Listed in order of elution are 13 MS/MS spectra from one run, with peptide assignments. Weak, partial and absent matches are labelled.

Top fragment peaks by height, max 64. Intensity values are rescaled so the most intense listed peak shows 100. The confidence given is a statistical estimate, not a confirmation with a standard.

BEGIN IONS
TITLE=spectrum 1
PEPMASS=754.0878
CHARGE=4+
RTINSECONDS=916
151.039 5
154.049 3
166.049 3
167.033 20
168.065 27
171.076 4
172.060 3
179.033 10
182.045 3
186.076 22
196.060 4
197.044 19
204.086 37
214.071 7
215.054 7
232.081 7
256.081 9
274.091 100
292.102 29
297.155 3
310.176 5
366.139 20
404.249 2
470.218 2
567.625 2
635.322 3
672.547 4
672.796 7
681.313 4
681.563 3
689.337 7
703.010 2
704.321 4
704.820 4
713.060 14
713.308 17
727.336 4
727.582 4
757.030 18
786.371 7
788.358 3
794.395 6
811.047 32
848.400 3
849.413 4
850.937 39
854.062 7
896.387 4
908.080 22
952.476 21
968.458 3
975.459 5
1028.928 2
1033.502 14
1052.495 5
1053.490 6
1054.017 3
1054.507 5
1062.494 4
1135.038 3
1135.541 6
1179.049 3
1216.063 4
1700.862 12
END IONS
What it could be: no confident match

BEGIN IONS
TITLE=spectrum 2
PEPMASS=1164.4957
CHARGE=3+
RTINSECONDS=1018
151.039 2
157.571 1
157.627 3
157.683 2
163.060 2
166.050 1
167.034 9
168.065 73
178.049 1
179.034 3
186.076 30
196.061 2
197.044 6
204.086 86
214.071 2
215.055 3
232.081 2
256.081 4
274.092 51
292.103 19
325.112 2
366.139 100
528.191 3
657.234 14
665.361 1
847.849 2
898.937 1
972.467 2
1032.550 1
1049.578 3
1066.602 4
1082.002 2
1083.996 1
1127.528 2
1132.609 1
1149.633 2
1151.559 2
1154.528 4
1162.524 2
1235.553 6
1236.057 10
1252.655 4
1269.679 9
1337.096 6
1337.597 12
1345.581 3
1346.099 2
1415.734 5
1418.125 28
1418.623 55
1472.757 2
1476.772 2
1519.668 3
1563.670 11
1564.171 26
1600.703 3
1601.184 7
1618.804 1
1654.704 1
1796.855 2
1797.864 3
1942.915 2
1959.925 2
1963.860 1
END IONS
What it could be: no reliable match

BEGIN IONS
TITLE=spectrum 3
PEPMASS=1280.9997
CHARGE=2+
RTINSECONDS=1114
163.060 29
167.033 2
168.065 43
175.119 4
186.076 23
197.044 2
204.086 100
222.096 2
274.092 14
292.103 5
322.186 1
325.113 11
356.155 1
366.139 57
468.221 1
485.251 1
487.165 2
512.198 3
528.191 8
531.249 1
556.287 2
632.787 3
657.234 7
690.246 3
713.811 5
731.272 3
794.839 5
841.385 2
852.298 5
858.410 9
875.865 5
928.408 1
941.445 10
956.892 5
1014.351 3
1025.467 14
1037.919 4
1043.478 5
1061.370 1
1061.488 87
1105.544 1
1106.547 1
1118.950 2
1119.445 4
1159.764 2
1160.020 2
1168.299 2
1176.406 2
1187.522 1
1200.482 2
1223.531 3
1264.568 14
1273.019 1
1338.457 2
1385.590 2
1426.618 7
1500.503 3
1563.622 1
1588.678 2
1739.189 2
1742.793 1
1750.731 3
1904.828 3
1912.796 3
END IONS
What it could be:
  NSTAYFR plus an N-glycan near 1703 Da; its composition is open (prob. 90%)
Interpreted peaks: 175.119 = y1, 322.186 = y2, 485.251 = y3, 556.287 = y4, 468.221 = y3-NH3, 356.155 = b4-H2O, 168.065 = HexNAc-2H2O, 186.076 = HexNAc-H2O, 204.086 = HexNAc, 366.139 = HexHexNAc, 528.191 = Hex2HexNAc, 531.249 = Y1²⁺, 632.787 = Y2²⁺, 713.811 = Y3²⁺, 794.839 = Y4²⁺, 858.410 = Y0, 875.865 = Y5²⁺, 1061.488 = Y1, 1264.568 = Y2, 1426.618 = Y3, 1588.678 = Y4, 1750.731 = Y5

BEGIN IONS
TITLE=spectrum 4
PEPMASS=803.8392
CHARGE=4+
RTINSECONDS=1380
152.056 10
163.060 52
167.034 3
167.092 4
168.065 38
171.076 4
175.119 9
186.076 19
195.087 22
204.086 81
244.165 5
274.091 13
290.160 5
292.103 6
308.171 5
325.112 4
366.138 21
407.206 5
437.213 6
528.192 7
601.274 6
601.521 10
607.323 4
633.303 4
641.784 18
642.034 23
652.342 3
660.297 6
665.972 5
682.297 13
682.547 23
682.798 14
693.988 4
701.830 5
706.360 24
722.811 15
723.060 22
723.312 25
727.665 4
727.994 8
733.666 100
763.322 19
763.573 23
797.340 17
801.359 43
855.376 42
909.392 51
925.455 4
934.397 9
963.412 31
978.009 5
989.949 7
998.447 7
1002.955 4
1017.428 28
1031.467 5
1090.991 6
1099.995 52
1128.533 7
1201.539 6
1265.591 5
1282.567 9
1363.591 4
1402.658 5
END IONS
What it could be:
  HGLESASDHHGNFSITMR, glycosylated (about 1216 Da of glycan, composition uncertain) (prob. 90%)
Interpreted peaks: 175.119 = y1, 407.206 = y3, 607.323 = y5, 925.455 = y8, 601.274 = y16³⁺, 195.087 = b2, 308.171 = b3, 437.213 = b4, 797.340 = b8, 934.397 = b9, 290.160 = b3-H2O, 167.092 = a2, 168.065 = HexNAc-2H2O, 186.076 = HexNAc-H2O, 204.086 = HexNAc, 366.138 = HexHexNAc, 528.192 = Hex2HexNAc, 641.784 = Y3⁴⁺, 665.972 = Y0³⁺, 682.297 = Y4⁴⁺, 722.811 = Y5⁴⁺, 733.666 = Y1³⁺, 801.359 = Y2³⁺, 855.376 = Y3³⁺, 909.392 = Y4³⁺, 963.412 = Y5³⁺, 998.447 = Y0²⁺, 1099.995 = Y1²⁺, 1201.539 = Y2²⁺, 1282.567 = Y3²⁺, 1363.591 = Y4²⁺, 642.034 = Y3⁴⁺+i, 682.547 = Y4⁴⁺+i, 682.798 = Y4⁴⁺+2i, 723.060 = Y5⁴⁺+i, 723.312 = Y5⁴⁺+2i

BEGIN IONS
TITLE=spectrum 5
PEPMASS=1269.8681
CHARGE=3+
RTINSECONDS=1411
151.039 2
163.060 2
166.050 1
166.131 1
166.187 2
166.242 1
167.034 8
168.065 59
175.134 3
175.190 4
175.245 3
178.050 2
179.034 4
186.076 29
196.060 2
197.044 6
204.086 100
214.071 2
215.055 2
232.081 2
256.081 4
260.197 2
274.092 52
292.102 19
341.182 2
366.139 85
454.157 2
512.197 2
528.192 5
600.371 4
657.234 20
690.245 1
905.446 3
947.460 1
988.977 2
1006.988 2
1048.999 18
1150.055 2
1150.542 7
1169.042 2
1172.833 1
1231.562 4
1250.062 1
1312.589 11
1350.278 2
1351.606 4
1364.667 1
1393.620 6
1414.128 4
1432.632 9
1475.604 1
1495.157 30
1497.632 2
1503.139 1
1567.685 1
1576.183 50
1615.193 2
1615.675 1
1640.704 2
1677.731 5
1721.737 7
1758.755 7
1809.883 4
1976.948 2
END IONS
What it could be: unidentified

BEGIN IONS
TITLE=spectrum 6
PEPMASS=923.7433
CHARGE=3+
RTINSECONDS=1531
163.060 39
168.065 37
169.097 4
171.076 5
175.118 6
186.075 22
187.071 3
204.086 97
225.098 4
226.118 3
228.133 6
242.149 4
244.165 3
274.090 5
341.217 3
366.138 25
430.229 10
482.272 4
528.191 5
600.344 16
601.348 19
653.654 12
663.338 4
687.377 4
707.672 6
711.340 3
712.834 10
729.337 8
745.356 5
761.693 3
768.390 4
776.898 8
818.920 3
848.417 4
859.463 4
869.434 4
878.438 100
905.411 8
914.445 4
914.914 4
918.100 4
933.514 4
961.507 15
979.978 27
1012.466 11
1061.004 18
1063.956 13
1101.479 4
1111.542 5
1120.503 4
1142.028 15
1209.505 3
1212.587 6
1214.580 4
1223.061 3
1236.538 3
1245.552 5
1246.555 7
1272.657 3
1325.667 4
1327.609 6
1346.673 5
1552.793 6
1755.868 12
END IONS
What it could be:
  INITVSDVNDHTPK with an N-glycan of about 1216 Da, composition not settled (prob. 90%)
Interpreted peaks: 244.165 = y2, 482.272 = y4, 711.340 = y6, 1012.466 = y9, 1111.542 = y10, 1212.587 = y11, 1325.667 = y12, 663.338 = y12²⁺, 228.133 = b2, 341.217 = b3, 168.065 = HexNAc-2H2O, 186.075 = HexNAc-H2O, 204.086 = HexNAc, 366.138 = HexHexNAc, 528.191 = Hex2HexNAc, 653.654 = Y2³⁺, 707.672 = Y3³⁺, 761.693 = Y4³⁺, 776.898 = Y0²⁺, 878.438 = Y1²⁺, 979.978 = Y2²⁺, 1061.004 = Y3²⁺, 1142.028 = Y4²⁺, 1223.061 = Y5²⁺, 1552.793 = Y0, 1755.868 = Y1

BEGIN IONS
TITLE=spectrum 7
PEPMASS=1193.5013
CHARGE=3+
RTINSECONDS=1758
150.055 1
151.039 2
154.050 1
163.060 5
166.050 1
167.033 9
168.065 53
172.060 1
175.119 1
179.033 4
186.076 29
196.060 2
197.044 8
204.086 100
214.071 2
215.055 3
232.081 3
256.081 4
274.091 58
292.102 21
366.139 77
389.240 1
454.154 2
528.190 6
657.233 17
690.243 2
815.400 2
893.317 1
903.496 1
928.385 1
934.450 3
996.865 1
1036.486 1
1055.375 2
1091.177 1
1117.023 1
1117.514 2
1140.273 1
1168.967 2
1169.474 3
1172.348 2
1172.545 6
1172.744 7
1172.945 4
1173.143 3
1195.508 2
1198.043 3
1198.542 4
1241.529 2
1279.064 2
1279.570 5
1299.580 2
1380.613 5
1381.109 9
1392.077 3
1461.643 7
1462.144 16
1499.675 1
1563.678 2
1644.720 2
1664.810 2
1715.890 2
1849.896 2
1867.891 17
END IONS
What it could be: no peptide assigned

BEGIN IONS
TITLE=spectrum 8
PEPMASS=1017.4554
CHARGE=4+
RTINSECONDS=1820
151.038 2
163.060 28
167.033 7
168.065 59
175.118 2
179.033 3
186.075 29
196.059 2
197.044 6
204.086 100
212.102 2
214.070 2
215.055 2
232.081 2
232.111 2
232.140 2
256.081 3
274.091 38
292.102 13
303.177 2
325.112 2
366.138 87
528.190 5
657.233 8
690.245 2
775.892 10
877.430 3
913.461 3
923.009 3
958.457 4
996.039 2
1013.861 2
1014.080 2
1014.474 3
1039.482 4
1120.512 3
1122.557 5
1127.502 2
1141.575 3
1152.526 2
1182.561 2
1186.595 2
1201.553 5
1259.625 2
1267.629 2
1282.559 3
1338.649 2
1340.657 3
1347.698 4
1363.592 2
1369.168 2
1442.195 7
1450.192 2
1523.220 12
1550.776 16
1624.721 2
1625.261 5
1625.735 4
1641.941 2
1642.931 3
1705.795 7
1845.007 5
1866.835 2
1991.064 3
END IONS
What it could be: no peptide assigned

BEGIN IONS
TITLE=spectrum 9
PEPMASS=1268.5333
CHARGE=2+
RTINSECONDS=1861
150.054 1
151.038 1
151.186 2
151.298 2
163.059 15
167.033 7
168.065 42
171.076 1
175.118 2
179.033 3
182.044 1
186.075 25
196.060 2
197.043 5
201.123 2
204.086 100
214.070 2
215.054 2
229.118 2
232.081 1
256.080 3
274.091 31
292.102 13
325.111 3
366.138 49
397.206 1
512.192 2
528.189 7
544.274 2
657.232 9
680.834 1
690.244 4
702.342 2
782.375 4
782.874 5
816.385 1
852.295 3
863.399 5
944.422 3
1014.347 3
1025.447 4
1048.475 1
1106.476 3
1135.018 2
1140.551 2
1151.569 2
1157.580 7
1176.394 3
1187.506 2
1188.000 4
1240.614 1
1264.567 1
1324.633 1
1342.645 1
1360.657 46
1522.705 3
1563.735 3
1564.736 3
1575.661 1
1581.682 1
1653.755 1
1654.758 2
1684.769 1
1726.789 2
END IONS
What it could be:
  DILNGTFSYK plus an N-glycan near 1378 Da; its composition is open (prob. 90%)
Interpreted peaks: 397.206 = y3, 544.274 = y4, 702.342 = y6, 816.385 = y7, 229.118 = b2, 201.123 = a2, 168.065 = HexNAc-2H2O, 186.075 = HexNAc-H2O, 204.086 = HexNAc, 366.138 = HexHexNAc, 528.189 = Hex2HexNAc, 680.834 = Y1²⁺, 782.375 = Y2²⁺, 863.399 = Y3²⁺, 944.422 = Y4²⁺, 1025.447 = Y5²⁺, 1157.580 = Y0, 1360.657 = Y1, 1563.735 = Y2, 782.874 = Y2²⁺+i, 1564.736 = Y2+i

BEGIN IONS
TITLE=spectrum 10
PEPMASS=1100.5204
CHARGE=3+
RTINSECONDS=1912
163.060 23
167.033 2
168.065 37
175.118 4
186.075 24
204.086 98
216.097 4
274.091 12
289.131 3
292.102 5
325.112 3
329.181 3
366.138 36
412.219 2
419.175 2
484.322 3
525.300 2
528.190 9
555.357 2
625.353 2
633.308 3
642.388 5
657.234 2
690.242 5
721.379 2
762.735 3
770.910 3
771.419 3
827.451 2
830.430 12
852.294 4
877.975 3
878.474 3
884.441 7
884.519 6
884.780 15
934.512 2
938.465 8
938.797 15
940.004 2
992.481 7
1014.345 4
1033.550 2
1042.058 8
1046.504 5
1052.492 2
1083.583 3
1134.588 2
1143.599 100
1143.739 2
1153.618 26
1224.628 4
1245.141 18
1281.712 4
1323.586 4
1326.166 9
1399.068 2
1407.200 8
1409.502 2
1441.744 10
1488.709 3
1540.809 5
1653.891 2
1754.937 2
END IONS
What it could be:
  TNITLVC[Carbamidomethyl]KPGDLESAPVLR with an N-glycan of about 1216 Da, composition not settled (prob. 90%)
Interpreted peaks: 175.118 = y1, 484.322 = y4, 555.357 = y5, 884.519 = y8, 1153.618 = y11, 1281.712 = y12, 1540.809 = y14, 770.910 = y14²⁺, 1653.891 = y15, 827.451 = y15²⁺, 1754.937 = y16, 877.975 = y16²⁺, 934.512 = y17²⁺, 216.097 = b2, 329.181 = b3, 1441.744 = b13, 412.219 = b4-H2O, 525.300 = b5-H2O, 625.353 = b6-NH3, 168.065 = HexNAc-2H2O, 186.075 = HexNAc-H2O, 204.086 = HexNAc, 366.138 = HexHexNAc, 528.190 = Hex2HexNAc, 762.735 = Y1³⁺, 830.430 = Y2³⁺, 884.441 = Y3³⁺, 938.465 = Y4³⁺, 992.481 = Y5³⁺, 1042.058 = Y0²⁺, 1143.599 = Y1²⁺, 1245.141 = Y2²⁺, 1326.166 = Y3²⁺, 1407.200 = Y4²⁺, 289.131 = C[Carbamidomethyl]K internal, 878.474 = y16²⁺+i, 884.780 = Y3³⁺+i, 938.797 = Y4³⁺+i

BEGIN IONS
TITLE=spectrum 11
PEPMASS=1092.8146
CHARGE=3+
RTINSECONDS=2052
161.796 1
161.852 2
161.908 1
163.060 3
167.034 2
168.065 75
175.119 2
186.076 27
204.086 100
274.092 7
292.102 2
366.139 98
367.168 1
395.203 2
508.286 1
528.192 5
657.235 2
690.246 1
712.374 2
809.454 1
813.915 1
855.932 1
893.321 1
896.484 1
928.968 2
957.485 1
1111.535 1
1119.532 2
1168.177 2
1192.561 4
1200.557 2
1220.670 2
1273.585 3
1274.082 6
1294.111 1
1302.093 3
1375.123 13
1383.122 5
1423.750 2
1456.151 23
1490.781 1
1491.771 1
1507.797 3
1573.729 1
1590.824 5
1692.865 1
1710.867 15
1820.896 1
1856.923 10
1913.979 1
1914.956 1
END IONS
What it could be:
  WTPLNSSTIIGYR carrying about 1769 Da of N-glycan of unsettled composition (prob. 90%)
Interpreted peaks: 175.119 = y1, 395.203 = y3, 508.286 = y4, 809.454 = y7, 896.484 = y8, 1220.670 = y11, 168.065 = HexNAc-2H2O, 186.076 = HexNAc-H2O, 204.086 = HexNAc, 366.139 = HexHexNAc, 528.192 = Hex2HexNAc, 855.932 = Y1²⁺, 928.968 = Y1+Fuc²⁺, 957.485 = Y2²⁺, 1119.532 = Y4²⁺, 1200.557 = Y5²⁺, 1507.797 = Y0, 1710.867 = Y1, 1856.923 = Y1+Fuc

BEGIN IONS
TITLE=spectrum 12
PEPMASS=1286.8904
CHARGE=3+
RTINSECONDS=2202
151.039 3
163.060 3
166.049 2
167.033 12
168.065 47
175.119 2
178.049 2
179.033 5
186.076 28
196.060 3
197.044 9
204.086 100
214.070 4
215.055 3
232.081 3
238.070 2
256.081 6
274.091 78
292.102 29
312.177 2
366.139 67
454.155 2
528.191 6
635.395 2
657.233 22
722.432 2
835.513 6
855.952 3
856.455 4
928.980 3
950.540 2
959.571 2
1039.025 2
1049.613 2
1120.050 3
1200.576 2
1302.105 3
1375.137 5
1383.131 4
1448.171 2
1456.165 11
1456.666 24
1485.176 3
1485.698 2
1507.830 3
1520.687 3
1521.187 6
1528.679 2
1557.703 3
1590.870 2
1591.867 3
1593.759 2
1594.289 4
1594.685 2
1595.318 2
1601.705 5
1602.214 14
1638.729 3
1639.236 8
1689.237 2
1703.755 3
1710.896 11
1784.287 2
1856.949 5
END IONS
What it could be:
  N[Glycan:HexNAc4Hex5Fuc1NeuAc2]GSSIVDLSPLIHR (prob. 90%)
Interpreted peaks: 175.119 = y1, 312.177 = y2, 635.395 = y5, 722.432 = y6, 835.513 = y7, 950.540 = y8, 1049.613 = y9, 168.065 = HexNAc-2H2O, 186.076 = HexNAc-H2O, 204.086 = HexNAc, 274.091 = NeuAc-H2O, 292.102 = NeuAc, 366.139 = HexHexNAc, 528.191 = Hex2HexNAc, 657.233 = HexHexNAcNeuAc, 855.952 = Y1²⁺, 928.980 = Y1+Fuc²⁺, 1200.576 = Y5²⁺, 1507.830 = Y0, 1710.896 = Y1, 1856.949 = Y1+Fuc, 856.455 = Y1²⁺+i

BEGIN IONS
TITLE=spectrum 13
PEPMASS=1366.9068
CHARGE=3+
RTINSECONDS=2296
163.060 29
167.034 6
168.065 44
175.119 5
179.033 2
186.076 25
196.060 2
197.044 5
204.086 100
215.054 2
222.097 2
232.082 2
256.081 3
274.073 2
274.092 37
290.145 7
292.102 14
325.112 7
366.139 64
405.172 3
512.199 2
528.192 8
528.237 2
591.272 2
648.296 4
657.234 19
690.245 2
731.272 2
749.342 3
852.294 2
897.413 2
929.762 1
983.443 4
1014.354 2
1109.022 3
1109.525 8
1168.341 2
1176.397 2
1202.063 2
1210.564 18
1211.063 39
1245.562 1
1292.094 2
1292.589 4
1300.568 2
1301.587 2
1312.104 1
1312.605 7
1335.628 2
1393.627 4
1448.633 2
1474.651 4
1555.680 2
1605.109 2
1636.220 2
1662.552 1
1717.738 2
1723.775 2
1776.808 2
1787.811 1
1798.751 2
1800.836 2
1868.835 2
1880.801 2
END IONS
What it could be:
  SLGSGGSVSQLFSNFTGSVDDR, glycosylated (about 1882 Da of glycan, composition uncertain) (prob. 90%)
Interpreted peaks: 175.119 = y1, 290.145 = y2, 405.172 = y3, 591.272 = y5, 648.296 = y6, 749.342 = y7, 528.237 = b7-H2O, 168.065 = HexNAc-2H2O, 186.076 = HexNAc-H2O, 204.086 = HexNAc, 274.092 = NeuAc-H2O, 292.102 = NeuAc, 366.139 = HexHexNAc, 512.199 = HexHexNAcFuc, 528.192 = Hex2HexNAc, 657.234 = HexHexNAcNeuAc, 1109.022 = Y0²⁺, 1210.564 = Y1²⁺, 1312.104 = Y2²⁺, 1211.063 = Y1²⁺+i

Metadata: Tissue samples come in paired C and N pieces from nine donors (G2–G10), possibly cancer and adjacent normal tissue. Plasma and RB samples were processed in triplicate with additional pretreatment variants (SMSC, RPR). Proteolysis was carried out with trypsin. Fragmentation was done with HCD.